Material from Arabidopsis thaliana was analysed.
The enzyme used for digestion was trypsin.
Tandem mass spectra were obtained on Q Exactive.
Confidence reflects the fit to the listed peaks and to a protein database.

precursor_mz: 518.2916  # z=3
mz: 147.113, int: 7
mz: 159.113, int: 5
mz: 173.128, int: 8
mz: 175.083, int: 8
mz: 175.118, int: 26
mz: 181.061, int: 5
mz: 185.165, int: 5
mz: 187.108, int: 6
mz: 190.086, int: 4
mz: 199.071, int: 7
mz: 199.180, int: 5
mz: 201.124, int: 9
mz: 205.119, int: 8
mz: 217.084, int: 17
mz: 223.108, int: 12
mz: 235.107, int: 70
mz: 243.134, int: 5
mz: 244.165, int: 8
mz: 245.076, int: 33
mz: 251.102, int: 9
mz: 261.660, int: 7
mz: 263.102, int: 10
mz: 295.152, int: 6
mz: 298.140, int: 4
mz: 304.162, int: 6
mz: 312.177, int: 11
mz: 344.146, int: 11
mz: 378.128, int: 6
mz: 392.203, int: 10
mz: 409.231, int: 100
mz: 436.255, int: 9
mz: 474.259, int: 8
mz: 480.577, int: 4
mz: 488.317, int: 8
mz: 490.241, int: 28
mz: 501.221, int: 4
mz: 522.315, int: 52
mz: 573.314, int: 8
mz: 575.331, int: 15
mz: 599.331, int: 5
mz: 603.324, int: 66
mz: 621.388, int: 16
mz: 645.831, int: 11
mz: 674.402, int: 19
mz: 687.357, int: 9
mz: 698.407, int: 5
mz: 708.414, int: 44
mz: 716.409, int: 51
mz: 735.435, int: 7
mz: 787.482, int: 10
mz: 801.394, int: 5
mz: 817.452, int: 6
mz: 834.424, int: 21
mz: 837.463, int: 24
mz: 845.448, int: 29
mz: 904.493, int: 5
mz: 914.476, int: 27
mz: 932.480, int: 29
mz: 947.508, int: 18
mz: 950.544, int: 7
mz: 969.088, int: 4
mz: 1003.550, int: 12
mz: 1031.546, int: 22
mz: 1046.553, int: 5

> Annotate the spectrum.
SV-CO internal 159.113, y1 175.118, SV internal 187.108, y3++ 205.119, LE internal 243.134, y4++ 261.660, y2-NH3 295.152, y2 312.177, y3-NH3 392.203, y3 409.231, b4 490.241, y4 522.315, a5 575.331, b5 603.324, y5 621.388, y6 708.414, b6 716.409, a7 817.452, y7 837.463, b7 845.448, a8 904.493, b8-H2O 914.476, b8 932.480, y8 950.544, a9 1003.550, b9 1031.546

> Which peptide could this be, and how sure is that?
  DRFAILESVLPHR [firm, 99%]
Probable co-eluting peptide: DFDEVLFNHFAAK (3+), giving y1 147.113, b2 263.102, b3 378.128, y4 436.255, y5 573.314, y6 687.357, y7 834.424, y8 947.508